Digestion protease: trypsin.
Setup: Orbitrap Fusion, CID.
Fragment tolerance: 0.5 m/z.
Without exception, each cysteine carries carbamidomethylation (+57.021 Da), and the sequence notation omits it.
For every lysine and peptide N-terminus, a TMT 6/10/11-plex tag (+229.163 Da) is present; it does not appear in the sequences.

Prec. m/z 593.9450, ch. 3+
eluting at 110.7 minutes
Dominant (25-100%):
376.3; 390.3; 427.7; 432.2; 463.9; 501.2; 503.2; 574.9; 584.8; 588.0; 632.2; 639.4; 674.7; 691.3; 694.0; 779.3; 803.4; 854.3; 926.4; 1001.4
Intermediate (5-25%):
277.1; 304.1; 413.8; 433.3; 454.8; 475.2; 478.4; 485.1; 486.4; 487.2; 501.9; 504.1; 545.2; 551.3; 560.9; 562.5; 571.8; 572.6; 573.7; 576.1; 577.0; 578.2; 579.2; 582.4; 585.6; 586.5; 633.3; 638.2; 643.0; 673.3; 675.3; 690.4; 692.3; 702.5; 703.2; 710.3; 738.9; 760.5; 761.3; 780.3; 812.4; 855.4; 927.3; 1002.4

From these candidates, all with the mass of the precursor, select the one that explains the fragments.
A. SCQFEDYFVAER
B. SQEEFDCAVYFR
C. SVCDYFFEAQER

C = SVCDYFFEAQER.

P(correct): 99%
Marked peaks:
304.1: y2+
432.2: y3+
503.2: y4+
632.2: y5+
779.3: y6+
390.3: y6++
926.4: y7+
463.9: y7++
545.2: y8++
691.3: b4+
854.3: b5+
1001.4: b6+
501.2: b6++
574.9: b7++
639.4: b8++
674.7: b9++
738.9: b10++
803.4: b11++
485.1: y4-H2O+
761.3: y6-H2O+
454.8: y7-H2O++
673.3: b4-H2O+
588.0: precursor-H2O+++
433.3: y3+ iso1
504.1: y4+ iso1
633.3: y5+ iso1
692.3: b4+ iso1
780.3: y6+ iso1
855.4: b5+ iso1
927.3: y7+ iso1
1002.4: b6+ iso1